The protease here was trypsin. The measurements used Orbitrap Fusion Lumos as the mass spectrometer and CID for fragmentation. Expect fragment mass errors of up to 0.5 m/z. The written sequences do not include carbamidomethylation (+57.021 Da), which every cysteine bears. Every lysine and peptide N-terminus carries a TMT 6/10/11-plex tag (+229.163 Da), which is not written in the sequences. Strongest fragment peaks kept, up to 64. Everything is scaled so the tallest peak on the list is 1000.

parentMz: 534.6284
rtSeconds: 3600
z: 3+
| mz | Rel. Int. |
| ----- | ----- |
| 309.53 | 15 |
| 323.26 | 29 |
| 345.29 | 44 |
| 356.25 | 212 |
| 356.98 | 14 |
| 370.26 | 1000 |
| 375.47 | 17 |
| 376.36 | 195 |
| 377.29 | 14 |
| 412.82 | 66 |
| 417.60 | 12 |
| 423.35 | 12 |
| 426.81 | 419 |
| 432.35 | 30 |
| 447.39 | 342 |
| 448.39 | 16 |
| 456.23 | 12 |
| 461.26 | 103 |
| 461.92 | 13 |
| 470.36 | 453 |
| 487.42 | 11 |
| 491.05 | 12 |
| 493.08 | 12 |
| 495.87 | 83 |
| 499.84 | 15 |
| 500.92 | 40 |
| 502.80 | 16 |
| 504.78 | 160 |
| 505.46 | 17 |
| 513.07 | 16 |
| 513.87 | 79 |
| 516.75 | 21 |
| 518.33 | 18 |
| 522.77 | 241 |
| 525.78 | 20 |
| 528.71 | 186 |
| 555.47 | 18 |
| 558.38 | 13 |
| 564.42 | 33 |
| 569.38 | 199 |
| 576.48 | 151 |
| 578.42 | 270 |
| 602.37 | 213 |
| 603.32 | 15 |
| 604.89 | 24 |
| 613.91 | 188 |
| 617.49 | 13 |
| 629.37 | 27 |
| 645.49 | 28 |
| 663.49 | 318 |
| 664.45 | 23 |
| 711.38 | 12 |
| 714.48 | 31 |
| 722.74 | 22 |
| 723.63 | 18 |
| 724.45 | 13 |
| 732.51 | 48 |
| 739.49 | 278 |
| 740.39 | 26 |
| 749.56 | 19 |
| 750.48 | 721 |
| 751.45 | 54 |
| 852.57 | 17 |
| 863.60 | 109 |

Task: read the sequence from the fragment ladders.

The precursor, m/z 534.6284 with charge state 3+, has neutral mass 1600.863 Da.

y fragments, read from the C-terminus, starting with one water and one proton (19.018):
y1 376.36: +357.34 = K(+229.16)
y2 447.39: +71.03 = A
y3 576.48: +129.09 = E
y4 663.49: +87.01 = S
y5 750.48: +86.99 = S
y6 863.60: +113.12 = L/I
Delta mass, final y ion to intact peptide (MH+): 738.27 = a gap of unknown composition

b series, read from the N-terminus, beginning at a proton (1.007):
b1 345.29: +344.28 = D with the terminal +229.16
b3 602.37: +257.08 = a gap (could be A + W, or C(+57.02) + P, or E + Q, or R + T, in either order)
b4 739.49: +137.12 = H

Putting the steps together: D<257.08>HLSSEAK. This is not a full sequence. L = Leu or Ile.

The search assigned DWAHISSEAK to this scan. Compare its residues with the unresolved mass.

257.08 Da is WA, whose residues add up to 257.116.
Whole peptide: calculated 1600.862 Da, measured 1600.863.

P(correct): 99%
Peak labels: b4^2+ at 370.26 | y5 at 750.48 | b6^2+ at 470.36 | b5^2+ at 426.81 | y2 at 447.39 | y4 at 663.49 | b4 at 739.49 | b8^2+ at 578.42 | b3 at 602.37 | b8-H2O^2+ at 569.38 | y1 at 376.36 | b9^2+ at 613.91 | parent-H2O^3+ at 528.71 | b7-H2O^2+ at 504.78 | y3 at 576.48 | y6 at 863.60 | b6-H2O^2+ at 461.26 | b7^2+ at 513.87 | y5 M+1 at 751.45 | y5-H2O at 732.51 | b1 at 345.29 | y7^2+ at 500.92 | y6^2+ at 432.35 | y4-H2O at 645.49 | y9^2+ at 629.37 | b4 M+1 at 740.39 | b9-H2O^2+ at 604.89 | y4 M+1 at 664.45 | y2 M+1 at 448.39 | b3 M+1 at 603.32 | y1 M+1 at 377.29